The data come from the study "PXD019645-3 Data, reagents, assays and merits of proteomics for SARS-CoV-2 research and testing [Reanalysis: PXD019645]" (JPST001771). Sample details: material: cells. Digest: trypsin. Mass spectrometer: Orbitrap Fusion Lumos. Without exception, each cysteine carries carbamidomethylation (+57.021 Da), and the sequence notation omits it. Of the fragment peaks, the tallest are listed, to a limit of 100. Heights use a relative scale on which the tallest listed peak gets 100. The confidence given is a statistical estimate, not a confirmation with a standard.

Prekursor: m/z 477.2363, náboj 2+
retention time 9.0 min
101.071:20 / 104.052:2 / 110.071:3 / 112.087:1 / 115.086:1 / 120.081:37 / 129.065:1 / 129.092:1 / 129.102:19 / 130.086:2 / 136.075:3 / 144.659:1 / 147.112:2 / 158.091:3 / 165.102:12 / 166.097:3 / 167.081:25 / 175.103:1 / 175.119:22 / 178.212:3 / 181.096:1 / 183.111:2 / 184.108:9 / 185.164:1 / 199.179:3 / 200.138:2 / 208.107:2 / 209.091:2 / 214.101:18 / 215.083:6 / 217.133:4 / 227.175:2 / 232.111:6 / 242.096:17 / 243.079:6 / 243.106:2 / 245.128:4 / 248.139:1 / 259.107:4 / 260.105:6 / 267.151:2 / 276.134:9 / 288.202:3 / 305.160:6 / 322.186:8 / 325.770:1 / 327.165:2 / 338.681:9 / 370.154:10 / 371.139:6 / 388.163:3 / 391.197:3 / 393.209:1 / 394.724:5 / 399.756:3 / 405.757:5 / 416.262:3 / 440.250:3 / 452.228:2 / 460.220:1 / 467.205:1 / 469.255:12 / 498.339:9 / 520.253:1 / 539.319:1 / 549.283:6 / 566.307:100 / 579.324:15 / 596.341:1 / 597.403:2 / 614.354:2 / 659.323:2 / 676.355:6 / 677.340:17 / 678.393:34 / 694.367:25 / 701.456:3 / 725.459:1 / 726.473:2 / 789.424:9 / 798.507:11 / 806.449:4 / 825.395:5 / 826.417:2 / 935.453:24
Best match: QMQPFFR
Reliability: 0.99
Modifications: none; Elemental formula: C44H64N12O10S; Matched intensity: 52%; Bonds covered: 6 of 6; Observed mass: 952.458 Da; Residues whose order the peaks leave open: none
What each peak is: 175.119 is y1, 322.186 is y2, 469.255 is y3, 566.307 is y4, 694.367 is y5, 825.395 is y6, 260.105 is b2, 388.163 is b3, 158.091 is y1-NH3, 305.160 is y2-NH3, 452.228 is y3-NH3, 549.283 is y4-NH3, 677.340 is y5-NH3, 242.096 is b2-H2O, 243.079 is b2-NH3, 370.154 is b3-H2O, 371.139 is b3-NH3, 467.205 is b4-H2O, 101.071 is a1, 232.111 is a2, 217.133 is PF-CO internal, 245.128 is PF internal, 520.253 is QPFF internal, 104.052 is imm(M), 112.087 is imm(R-NH3), 120.081 is imm(F)